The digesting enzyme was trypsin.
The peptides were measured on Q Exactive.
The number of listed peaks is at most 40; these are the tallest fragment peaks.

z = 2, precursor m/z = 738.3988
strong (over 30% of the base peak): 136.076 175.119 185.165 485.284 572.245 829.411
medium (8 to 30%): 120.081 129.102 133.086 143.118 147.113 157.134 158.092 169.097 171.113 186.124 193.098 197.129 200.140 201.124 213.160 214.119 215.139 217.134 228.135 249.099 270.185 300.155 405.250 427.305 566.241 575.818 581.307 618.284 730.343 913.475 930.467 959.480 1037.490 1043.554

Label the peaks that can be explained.
y1 +R at 175.12; y5 at 485.28; y9 at 829.41; y10 +T at 930.47; y11 +I at 1043.55; b2 +LV at 213.16; b3 +G at 270.19; y1-NH3 at 158.09; a2 at 185.17; internal PA at 169.10; internal IT-H2O at 197.13; internal AAA at 214.12; internal IT at 215.14; Y immonium at 136.08

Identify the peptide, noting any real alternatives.
LVGYITGTADPAAAR
How sure: confident
Runners-up: none in contention

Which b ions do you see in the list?
b2 and b3.